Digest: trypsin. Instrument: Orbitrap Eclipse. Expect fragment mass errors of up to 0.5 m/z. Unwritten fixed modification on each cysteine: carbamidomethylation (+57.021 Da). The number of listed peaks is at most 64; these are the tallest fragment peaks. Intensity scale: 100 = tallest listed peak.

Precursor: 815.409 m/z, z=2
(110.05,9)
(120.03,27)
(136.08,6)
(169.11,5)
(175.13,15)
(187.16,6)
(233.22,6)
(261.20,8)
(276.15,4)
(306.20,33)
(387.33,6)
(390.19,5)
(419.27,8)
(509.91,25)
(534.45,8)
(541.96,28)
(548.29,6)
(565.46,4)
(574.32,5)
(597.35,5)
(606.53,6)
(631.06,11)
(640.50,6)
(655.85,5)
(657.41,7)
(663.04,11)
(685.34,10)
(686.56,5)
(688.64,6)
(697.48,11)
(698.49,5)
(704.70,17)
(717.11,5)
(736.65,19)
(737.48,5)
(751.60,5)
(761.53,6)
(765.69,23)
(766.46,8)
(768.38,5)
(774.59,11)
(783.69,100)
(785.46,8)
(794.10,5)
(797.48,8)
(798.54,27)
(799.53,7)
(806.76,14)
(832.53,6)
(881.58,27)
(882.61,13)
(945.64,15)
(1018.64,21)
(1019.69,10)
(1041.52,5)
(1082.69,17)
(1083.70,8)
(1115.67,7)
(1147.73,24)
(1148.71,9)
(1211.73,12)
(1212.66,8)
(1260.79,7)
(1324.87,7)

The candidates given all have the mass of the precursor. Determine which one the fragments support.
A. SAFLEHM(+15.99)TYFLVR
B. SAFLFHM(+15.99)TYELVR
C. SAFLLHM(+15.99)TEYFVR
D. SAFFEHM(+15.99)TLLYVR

A (SAFLEHM(+15.99)TYFLVR). How many b and y ions does each candidate match? 18 for A, 9 for B, 8 for C and 6 for D.

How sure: 99%
Explained peaks:
110.05,Imm-H
120.03,Imm-F
136.08,Imm-Y
175.13,y1
306.20,b3
387.33,y3
419.27,b4
534.45,y4
541.96,y8++
548.29,b5
606.53,y9++
657.41,a6
663.04,y10++
685.34,b6
697.48,y5
698.49,y5 13C
736.65,y11++
798.54,y6
799.53,y6 13C
806.76,p-H2O++
832.53,b7
945.64,y7
1082.69,y8
1083.70,y8 13C
1211.73,y9
1212.66,y9 13C
1324.87,y10